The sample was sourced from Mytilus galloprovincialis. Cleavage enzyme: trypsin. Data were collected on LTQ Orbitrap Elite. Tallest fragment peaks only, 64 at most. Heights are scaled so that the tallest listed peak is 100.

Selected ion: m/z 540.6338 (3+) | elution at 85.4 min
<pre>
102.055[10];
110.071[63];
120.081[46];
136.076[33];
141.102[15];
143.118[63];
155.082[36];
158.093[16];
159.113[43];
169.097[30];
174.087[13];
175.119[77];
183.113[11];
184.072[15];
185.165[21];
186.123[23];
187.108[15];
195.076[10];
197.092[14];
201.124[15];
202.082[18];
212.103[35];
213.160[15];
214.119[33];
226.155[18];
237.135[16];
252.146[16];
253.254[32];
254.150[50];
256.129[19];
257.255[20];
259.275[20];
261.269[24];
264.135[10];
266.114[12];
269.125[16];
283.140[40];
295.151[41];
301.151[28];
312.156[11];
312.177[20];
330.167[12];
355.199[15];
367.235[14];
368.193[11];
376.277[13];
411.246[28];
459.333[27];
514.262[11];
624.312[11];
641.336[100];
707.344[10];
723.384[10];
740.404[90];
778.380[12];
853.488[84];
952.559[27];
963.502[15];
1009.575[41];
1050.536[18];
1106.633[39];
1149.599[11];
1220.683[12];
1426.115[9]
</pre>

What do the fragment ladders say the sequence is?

The neutral mass calculated from the precursor m/z 540.6338 and charge 3+ is 1618.880 Da.

y ladder from the C-terminus, baseline water + proton = 19.018:
y1 175.119: +156.101 = R
y2 312.177: +137.058 = H
y3 411.246: +99.069 = V
y5 641.336: +230.090 = a mass that would fit E + T, or M + V
y6 740.404: +99.068 = V
y7 853.488: +113.084 = L/I
y8 952.559: +99.071 = V
y9 1009.575: +57.016 = G
y10 1106.633: +97.058 = P
y11 1220.683: +114.050 = N
Taking the last y ion from MH+ leaves 399.20 = unidentified residues

Beginning at a proton (1.007), read the b ions from the N-terminus:
b2 214.119: +213.112 = a mass that would fit G + R, or N + V
b3 301.151: +87.032 = S
b5 514.262: +213.111 = a mass that would fit G + R, or N + V

The complement of y 1220.683 lies 99.06 from b 301.151: V

What the steps support is {213.112}SVNPGVLV{230.090}VHR; they leave the rest open. Leu and Ile weigh the same, so both are written L.

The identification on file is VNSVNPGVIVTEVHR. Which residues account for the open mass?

The gap of 213.112 is VN, calculated 213.111.
The gap of 230.090 is TE, calculated 230.090.
The whole peptide comes to 1618.879 Da, against 1618.880 measured.

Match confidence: 99%
Fragment ions: 175.119 y1 | 312.177 y2 | 411.246 y3 | 641.336 y5 | 740.404 y6 | 853.488 y7 | 952.559 y8 | 1009.575 y9 | 1106.633 y10 | 1220.683 y11 | 214.119 b2 | 301.151 b3 | 514.262 b5 | 723.384 b14++ | 158.093 y1-NH3 | 295.151 y2-NH3 | 624.312 y5-NH3 | 197.092 b2-NH3 | 283.140 b3-H2O | 186.123 a2 | 155.082 int PG | 159.113 int SV-CO | 169.097 int SV-H2O | 174.087 int NS-CO | 183.113 int VT-H2O | 184.072 int NS-H2O | 185.165 int VI-CO | 187.108 int SV | 201.124 int VT | 202.082 int NS | 212.103 int NP | 213.160 int VI | 237.135 int VH | 254.150 int PGV | 269.125 int NPG | 312.156 int VTE-H2O | 330.167 int VTE | 367.235 int PGVI | 368.193 int VNPG | 102.055 E immonium | 110.071 H immonium